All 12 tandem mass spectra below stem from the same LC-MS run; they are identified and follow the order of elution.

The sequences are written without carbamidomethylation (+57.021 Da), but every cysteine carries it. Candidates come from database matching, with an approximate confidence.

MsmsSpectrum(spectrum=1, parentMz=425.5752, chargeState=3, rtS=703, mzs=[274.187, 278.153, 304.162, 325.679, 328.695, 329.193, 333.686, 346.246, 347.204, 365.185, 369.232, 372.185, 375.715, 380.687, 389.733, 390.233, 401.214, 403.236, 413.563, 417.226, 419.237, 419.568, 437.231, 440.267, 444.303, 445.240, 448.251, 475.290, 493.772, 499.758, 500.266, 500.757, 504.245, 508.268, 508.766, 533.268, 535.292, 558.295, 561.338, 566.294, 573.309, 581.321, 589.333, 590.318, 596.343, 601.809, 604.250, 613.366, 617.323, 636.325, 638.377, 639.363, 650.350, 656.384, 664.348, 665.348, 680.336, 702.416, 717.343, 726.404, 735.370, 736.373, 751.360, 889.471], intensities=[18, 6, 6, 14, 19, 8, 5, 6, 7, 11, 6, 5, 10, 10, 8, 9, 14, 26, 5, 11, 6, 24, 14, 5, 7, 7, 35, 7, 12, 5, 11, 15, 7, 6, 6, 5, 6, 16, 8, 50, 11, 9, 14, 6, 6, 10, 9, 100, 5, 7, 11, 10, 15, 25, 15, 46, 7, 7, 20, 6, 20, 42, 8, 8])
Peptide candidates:
1. LKEAMLNEAKK | fairly confident
Chemical formula: C55H99N15O17S; Monoisotopic mass: 1273.7064 Da; Share of listed intensity explained: 10%; Organism: Myxococcus xanthus
Peaks accounted for: 346.246 -> y3, 475.290 -> y4, 589.333 -> y5, 702.416 -> y6, 581.321 -> y10²⁺, 573.309 -> b5, 500.757 -> b9²⁺, 508.268 -> y9-H2O²⁺, 278.153 -> b5-H2O²⁺, 508.766 -> y9-H2O²⁺ isotope

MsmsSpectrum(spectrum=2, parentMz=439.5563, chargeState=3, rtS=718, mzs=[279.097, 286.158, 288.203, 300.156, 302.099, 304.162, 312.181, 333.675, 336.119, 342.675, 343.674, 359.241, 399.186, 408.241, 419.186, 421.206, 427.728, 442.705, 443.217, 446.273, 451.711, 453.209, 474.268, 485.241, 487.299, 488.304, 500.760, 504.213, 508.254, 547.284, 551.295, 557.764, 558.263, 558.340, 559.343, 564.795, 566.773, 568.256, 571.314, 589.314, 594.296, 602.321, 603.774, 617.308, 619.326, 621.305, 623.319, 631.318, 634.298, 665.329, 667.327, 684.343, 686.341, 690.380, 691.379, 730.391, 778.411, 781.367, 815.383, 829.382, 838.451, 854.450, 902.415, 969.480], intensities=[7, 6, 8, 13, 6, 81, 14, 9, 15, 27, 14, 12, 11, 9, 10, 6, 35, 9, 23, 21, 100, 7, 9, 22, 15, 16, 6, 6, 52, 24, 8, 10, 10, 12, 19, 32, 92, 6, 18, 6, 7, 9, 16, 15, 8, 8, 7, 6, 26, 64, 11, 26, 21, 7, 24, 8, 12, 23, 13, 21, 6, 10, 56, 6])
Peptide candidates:
1. AIYDGLHKDER | confident
Chemical formula: C57H89N17O19; Monoisotopic mass: 1315.6521 Da; Share of listed intensity explained: 31%
Peaks accounted for: 304.162 -> y2, 419.186 -> y3, 547.284 -> y4, 684.343 -> y5, 342.675 -> y5²⁺, 854.450 -> y7, 427.728 -> y7²⁺, 969.480 -> y8, 485.241 -> y8²⁺, 566.773 -> y9²⁺, 623.319 -> y10²⁺, 557.764 -> y9-H2O²⁺, 558.263 -> y9-NH3²⁺, 336.119 -> YDG internal

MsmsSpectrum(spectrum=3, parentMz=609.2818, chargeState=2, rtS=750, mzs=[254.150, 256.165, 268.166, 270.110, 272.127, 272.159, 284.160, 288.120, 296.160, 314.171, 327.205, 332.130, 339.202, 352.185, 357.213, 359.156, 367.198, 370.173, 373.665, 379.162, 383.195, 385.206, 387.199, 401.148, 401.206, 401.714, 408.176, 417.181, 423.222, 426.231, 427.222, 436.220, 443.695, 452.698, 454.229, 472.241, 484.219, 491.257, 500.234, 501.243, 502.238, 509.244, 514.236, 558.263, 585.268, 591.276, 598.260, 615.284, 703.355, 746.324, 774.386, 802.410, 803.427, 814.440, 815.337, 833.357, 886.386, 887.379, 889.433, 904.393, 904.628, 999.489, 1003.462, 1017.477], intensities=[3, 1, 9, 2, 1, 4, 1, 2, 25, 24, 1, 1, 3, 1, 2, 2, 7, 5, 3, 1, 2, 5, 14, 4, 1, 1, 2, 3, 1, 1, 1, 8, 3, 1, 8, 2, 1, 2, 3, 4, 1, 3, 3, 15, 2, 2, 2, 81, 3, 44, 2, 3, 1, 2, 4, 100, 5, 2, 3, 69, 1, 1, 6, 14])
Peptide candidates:
1. EALASMGGNPDR | confident
Chemical formula: C48H80N16O19S; Monoisotopic mass: 1216.5506 Da; Share of listed intensity explained: 85%; Organism: Myxococcus xanthus
Peaks accounted for: 387.199 -> y3, 501.243 -> y4, 558.263 -> y5, 615.284 -> y6, 746.324 -> y7, 373.665 -> y7²⁺, 833.357 -> y8, 417.181 -> y8²⁺, 904.393 -> y9, 452.698 -> y9²⁺, 1017.477 -> y10, 509.244 -> y10²⁺, 314.171 -> b3, 385.206 -> b4, 472.241 -> b5, 370.173 -> y3-NH3, 484.219 -> y4-NH3, 598.260 -> y6-NH3, 408.176 -> y8-H2O²⁺, 886.386 -> y9-H2O, 443.695 -> y9-H2O²⁺, 500.234 -> y10-H2O²⁺, 296.160 -> b3-H2O, 367.198 -> b4-H2O, 454.229 -> b5-H2O, 585.268 -> b6-H2O, 357.213 -> a4, 254.150 -> LAS-H2O internal, 256.165 -> ALA internal, 272.159 -> LAS internal

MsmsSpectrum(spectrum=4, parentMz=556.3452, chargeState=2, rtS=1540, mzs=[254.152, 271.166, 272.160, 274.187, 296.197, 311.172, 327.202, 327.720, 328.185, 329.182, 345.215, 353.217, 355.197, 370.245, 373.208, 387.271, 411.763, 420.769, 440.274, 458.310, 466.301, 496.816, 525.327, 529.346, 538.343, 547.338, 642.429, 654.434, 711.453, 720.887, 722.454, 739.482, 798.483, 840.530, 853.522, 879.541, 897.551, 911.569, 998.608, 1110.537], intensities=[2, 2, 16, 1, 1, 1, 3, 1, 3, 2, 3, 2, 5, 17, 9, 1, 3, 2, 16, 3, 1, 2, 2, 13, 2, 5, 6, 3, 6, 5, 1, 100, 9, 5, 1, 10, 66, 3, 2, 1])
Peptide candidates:
1. TLGTPIAAIVR | confident
Chemical formula: C50H90N14O14; Monoisotopic mass: 1110.6761 Da; Share of listed intensity explained: 86%; Organism: Myxococcus xanthus
Peaks accounted for: 274.187 -> y2, 387.271 -> y3, 458.310 -> y4, 529.346 -> y5, 642.429 -> y6, 739.482 -> y7, 370.245 -> y7²⁺, 840.530 -> y8, 420.769 -> y8²⁺, 897.551 -> y9, 272.160 -> b3, 373.208 -> b4, 722.454 -> y7-NH3, 411.763 -> y8-H2O²⁺, 879.541 -> y9-H2O, 440.274 -> y9-H2O²⁺, 496.816 -> y10-H2O²⁺, 254.152 -> b3-H2O, 355.197 -> b4-H2O, 345.215 -> a4, 547.338 -> parent-H2O²⁺, 353.217 -> PIAA internal, 466.301 -> PIAAI internal
Probably co-isolated: LSLSGPLVVAR [z=2] - 654.434 -> y6, 711.453 -> y7, 798.483 -> y8, 911.569 -> y9

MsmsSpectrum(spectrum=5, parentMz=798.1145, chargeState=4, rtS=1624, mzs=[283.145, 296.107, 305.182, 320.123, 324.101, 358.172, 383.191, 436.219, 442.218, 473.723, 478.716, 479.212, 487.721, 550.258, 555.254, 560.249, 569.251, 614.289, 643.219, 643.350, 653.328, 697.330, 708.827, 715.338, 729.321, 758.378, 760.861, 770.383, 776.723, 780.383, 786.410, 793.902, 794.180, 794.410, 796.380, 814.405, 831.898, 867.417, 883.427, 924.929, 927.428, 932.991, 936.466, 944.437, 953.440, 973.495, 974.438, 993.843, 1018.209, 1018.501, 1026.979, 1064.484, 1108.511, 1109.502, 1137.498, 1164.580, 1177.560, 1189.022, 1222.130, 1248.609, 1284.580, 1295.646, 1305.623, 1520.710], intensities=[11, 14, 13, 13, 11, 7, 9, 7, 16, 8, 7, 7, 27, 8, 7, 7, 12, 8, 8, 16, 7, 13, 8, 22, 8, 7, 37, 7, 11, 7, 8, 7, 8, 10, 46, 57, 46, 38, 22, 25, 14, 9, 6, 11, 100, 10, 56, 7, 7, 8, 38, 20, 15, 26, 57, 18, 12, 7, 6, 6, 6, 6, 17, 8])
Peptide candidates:
1. NEDRVTVCYFGDAAASQGALHETFNMASK | confident
Chemical formula: C135H205N39O47S2; Monoisotopic mass: 3188.4291 Da; Share of listed intensity explained: 77%; Organism: Myxococcus xanthus
Peaks accounted for: 305.182 -> y3, 436.219 -> y4, 550.258 -> y5, 697.330 -> y6, 927.428 -> y8, 1064.484 -> y9, 1177.560 -> y10, 1248.609 -> y11, 1305.623 -> y12, 1520.710 -> y14, 760.861 -> y14²⁺, 796.380 -> y15²⁺, 831.898 -> y16²⁺, 867.417 -> y17²⁺, 924.929 -> y18²⁺, 953.440 -> y19²⁺, 1026.979 -> y20²⁺, 1108.511 -> y21²⁺, 944.437 -> y26³⁺, 614.289 -> b5, 715.338 -> b6, 358.172 -> b6²⁺, 814.405 -> b7, 974.438 -> b8, 487.721 -> b8²⁺, 1137.498 -> b9, 569.251 -> b9²⁺, 1284.580 -> b10, 780.383 -> y7-H2O, 708.827 -> y13-NH3²⁺, 478.716 -> b8-H2O²⁺, 479.212 -> b8-NH3²⁺, 560.249 -> b9-H2O²⁺, 786.410 -> a7, 1109.502 -> a9, 296.107 -> CY-CO internal, 320.123 -> FGD internal, 324.101 -> CY internal

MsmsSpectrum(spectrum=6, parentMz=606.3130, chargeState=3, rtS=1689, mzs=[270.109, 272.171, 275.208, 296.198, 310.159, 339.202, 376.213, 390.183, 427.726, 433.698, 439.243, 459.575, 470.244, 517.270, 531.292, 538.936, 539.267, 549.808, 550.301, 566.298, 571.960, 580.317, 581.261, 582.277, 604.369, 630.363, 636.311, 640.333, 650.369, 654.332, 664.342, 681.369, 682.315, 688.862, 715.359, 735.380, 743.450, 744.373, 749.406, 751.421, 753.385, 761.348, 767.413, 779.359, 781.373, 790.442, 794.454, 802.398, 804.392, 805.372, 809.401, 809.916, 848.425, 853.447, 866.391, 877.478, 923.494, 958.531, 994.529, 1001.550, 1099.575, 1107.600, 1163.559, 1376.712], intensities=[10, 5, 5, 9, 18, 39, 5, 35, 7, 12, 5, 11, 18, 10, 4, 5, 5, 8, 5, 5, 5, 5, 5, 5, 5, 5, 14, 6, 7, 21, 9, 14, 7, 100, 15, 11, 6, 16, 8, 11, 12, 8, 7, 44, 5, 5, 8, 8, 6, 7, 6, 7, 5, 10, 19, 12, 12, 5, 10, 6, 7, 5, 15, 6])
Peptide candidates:
1. AIPIQMPSLSPTM[Oxidation]TEGK | fairly confident
Chemical formula: C78H133N19O26S2; Monoisotopic mass: 1815.9111 Da; Share of listed intensity explained: 33%
Peaks accounted for: 581.261 -> y5, 682.315 -> y6, 779.359 -> y7, 390.183 -> y7²⁺, 866.391 -> y8, 433.698 -> y8²⁺, 1163.559 -> y11, 582.277 -> y11²⁺, 751.421 -> b7, 715.359 -> y7-CH4SO, 761.348 -> y7-H2O, 802.398 -> y8-CH4SO, 339.202 -> PIQ internal, 470.244 -> PIQM internal
Probably co-isolated: LSLEPGDLAELTYGGRK [z=3] - 580.317 -> y5, 681.369 -> y6, 794.454 -> y7, 923.494 -> y8, 994.529 -> y9, 1376.712 -> y13

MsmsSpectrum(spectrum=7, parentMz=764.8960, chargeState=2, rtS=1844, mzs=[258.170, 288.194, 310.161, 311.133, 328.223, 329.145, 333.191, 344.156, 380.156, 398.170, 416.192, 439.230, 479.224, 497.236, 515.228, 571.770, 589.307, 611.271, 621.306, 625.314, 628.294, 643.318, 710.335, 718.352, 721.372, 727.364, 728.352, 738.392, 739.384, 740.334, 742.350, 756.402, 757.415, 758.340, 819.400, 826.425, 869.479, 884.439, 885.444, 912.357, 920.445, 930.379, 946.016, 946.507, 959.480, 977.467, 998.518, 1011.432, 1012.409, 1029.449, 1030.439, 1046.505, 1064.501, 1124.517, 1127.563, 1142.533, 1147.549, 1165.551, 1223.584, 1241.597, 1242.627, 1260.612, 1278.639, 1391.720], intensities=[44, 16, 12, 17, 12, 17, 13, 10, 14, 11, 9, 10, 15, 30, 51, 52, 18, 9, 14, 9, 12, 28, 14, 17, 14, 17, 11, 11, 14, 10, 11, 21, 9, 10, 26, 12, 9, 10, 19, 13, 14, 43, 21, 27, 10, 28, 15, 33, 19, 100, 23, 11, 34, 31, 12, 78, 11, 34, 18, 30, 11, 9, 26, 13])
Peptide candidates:
1. EAQSVNEGDVLVVLG | fairly confident
Chemical formula: C65H109N17O25; Monoisotopic mass: 1527.7781 Da; Share of listed intensity explained: 34%; Organism: Myxococcus xanthus
Peaks accounted for: 288.194 -> y3, 329.145 -> b3, 758.340 -> b7, 930.379 -> b9, 1029.449 -> b10, 1142.533 -> b11, 1241.597 -> b12, 311.133 -> b3-H2O, 398.170 -> b4-H2O, 497.236 -> b5-H2O, 611.271 -> b6-H2O, 1011.432 -> b10-H2O, 1124.517 -> b11-H2O, 1223.584 -> b12-H2O

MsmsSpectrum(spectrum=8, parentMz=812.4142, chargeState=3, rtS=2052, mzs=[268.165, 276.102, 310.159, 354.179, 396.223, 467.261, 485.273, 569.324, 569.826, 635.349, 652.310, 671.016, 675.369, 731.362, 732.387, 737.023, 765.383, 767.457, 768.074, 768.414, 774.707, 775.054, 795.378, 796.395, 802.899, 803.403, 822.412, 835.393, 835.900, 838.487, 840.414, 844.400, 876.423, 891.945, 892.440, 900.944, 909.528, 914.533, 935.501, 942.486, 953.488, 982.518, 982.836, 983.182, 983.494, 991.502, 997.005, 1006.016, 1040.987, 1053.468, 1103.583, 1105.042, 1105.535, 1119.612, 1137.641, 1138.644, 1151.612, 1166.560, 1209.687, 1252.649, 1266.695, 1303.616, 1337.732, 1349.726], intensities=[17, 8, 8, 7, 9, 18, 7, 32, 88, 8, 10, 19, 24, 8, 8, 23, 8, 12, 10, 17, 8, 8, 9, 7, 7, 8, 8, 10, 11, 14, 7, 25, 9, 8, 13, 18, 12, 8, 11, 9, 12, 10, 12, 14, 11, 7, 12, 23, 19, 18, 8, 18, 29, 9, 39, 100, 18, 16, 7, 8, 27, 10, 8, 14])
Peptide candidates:
1. ILKDDVFTSIHIEEFECIAR | fairly confident
Chemical formula: C109H171N27O34S; Monoisotopic mass: 2434.2202 Da; Share of listed intensity explained: 19%; Organism: Myxococcus xanthus
Peaks accounted for: 795.378 -> y6, 1053.468 -> y8, 1166.560 -> y9, 1303.616 -> y10, 652.310 -> y10²⁺, 802.899 -> y13²⁺, 876.423 -> y14²⁺, 1040.987 -> y17²⁺, 1105.042 -> y18²⁺, 737.023 -> y18³⁺, 635.349 -> b11²⁺, 1252.649 -> b11-NH3, 803.403 -> y13²⁺ isotope, 1105.535 -> y18²⁺ isotope
Probably co-isolated: AIDGFEAELPPM[Oxidation]THFILPGGTQAASALHLAR [z=4] - 767.457 -> y7, 838.487 -> y8, 909.528 -> y9, 1138.644 -> y11, 1349.726 -> y14

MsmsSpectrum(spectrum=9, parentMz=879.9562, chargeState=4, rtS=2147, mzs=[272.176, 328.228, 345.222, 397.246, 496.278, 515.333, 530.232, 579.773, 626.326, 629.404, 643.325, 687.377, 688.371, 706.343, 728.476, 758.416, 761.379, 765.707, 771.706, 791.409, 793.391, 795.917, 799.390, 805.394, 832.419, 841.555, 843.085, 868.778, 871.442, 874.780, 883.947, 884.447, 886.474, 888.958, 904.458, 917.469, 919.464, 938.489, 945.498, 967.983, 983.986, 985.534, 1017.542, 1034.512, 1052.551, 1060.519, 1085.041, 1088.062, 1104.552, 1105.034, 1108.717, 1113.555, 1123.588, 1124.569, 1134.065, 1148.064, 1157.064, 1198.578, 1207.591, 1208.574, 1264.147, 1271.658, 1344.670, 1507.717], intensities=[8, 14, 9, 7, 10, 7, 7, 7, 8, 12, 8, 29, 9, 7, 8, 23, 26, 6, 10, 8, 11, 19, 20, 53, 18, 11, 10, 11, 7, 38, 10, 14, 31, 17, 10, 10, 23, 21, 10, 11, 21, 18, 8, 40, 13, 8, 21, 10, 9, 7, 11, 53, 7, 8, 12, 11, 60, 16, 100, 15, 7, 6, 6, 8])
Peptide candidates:
1. GVTLLHVDREVANADWVLDAAGTQVQAGDAVVAR | fairly confident
Chemical formula: C152H246N46O50; Monoisotopic mass: 3515.8121 Da; Share of listed intensity explained: 22%; Organism: Myxococcus xanthus
Peaks accounted for: 345.222 -> y3, 515.333 -> y5, 687.377 -> y7, 758.416 -> y8, 886.474 -> y9, 985.534 -> y10, 1271.658 -> y13, 496.278 -> b9²⁺, 795.917 -> b15²⁺, 888.958 -> b16²⁺, 938.489 -> b17²⁺, 1052.551 -> b19²⁺, 1088.062 -> b20²⁺, 1123.588 -> b21²⁺, 1105.034 -> y22-H2O²⁺

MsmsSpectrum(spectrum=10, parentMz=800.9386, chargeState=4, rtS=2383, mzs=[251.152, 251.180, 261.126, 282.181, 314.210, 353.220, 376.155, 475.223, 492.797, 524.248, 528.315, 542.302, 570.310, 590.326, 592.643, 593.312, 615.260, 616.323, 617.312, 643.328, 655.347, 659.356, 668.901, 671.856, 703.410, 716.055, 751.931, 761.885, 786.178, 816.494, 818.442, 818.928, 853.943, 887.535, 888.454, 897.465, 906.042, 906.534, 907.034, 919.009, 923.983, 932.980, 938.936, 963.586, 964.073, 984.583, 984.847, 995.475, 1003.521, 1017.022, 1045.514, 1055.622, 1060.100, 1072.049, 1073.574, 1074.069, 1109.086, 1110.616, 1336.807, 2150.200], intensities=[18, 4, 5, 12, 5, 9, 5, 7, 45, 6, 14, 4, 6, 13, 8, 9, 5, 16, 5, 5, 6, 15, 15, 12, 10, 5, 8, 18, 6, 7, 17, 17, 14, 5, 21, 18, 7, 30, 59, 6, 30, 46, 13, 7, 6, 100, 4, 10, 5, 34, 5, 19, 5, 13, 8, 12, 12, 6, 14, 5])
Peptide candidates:
1. HISGEPFDVLRGDVIASAPALAPALLSEAKR | fairly confident
Chemical formula: C143H234N40O43; Monoisotopic mass: 3199.7353 Da; Share of listed intensity explained: 60%; Organism: Myxococcus xanthus
Peaks accounted for: 590.326 -> y5, 703.410 -> y6, 816.494 -> y7, 887.535 -> y8, 984.583 -> y9, 492.797 -> y9²⁺, 1055.622 -> y10, 528.315 -> y10²⁺, 1336.807 -> y13, 668.901 -> y13²⁺, 251.152 -> b2, 524.248 -> b5, 761.885 -> b14²⁺, 853.943 -> b16²⁺, 897.465 -> b17²⁺, 932.980 -> b18²⁺, 1017.022 -> b20²⁺, 1073.574 -> b21²⁺, 716.055 -> b21³⁺, 1109.086 -> b22²⁺, 888.454 -> b17-H2O²⁺, 923.983 -> b18-H2O²⁺, 282.181 -> PAL internal, 314.210 -> LLS internal, 353.220 -> APAL internal, 1074.069 -> b21²⁺ isotope

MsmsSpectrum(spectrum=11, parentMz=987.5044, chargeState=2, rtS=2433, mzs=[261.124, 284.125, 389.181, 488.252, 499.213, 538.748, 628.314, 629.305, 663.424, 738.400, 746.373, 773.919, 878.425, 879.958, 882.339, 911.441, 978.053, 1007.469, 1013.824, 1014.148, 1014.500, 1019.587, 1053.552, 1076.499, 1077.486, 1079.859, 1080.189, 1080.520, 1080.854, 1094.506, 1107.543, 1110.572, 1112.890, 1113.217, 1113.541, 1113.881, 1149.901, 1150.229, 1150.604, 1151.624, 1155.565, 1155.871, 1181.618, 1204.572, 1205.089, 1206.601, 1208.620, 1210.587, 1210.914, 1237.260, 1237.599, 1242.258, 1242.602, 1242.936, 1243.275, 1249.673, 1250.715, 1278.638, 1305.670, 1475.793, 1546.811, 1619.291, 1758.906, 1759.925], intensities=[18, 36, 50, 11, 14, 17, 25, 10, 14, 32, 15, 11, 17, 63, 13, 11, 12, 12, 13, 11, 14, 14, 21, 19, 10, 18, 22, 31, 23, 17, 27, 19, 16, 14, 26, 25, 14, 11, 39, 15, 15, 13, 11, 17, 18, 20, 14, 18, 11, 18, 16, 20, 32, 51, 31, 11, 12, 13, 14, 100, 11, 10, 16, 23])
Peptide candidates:
1. SQPDAPEVMDQLYVLLR | fairly confident
Chemical formula: C87H140N22O28S; Monoisotopic mass: 1972.9928 Da; Share of listed intensity explained: 24%
Peaks accounted for: 663.424 -> y5, 1019.587 -> y8, 1475.793 -> y12, 738.400 -> y12²⁺, 1546.811 -> y13, 773.919 -> y13²⁺, 1758.906 -> y15, 879.958 -> y15²⁺, 499.213 -> b5, 284.125 -> PDA internal

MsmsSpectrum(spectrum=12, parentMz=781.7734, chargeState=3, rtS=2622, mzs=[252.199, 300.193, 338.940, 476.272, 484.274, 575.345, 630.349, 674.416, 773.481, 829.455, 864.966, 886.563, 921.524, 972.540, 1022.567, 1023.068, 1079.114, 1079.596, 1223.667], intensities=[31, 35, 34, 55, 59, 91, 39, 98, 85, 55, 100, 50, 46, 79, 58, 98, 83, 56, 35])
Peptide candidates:
1. SVLTTLAEKGQEAELVVVDLTK | fairly confident
Chemical formula: C103H179N25O36; Monoisotopic mass: 2342.2945 Da; Share of listed intensity explained: 77%; Organism: Myxococcus xanthus
Peaks accounted for: 476.272 -> y4, 575.345 -> y5, 674.416 -> y6, 773.481 -> y7, 886.563 -> y8, 829.455 -> y15²⁺, 864.966 -> y16²⁺, 921.524 -> y17²⁺, 1022.567 -> y19²⁺, 1079.114 -> y20²⁺, 300.193 -> b3, 484.274 -> b5-H2O, 1023.068 -> y19²⁺ isotope

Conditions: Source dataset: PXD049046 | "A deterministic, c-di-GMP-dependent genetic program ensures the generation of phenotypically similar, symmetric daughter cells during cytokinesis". Sample origin: Myxococcus xanthus. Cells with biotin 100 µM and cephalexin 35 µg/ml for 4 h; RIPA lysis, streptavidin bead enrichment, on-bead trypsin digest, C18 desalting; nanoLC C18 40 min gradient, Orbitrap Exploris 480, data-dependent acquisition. Experimental condition: material: cells; treatment: biotin 100 µM and cephalexin 35 µg/ml; time: 4 h; medium: 1% CTT liquid medium; extract: streptavidin enrichment of biotinylated proteins, on-bead tryptic digest. The protease used was trypsin. How were the spectra acquired? On Orbitrap Exploris 480, using HCD.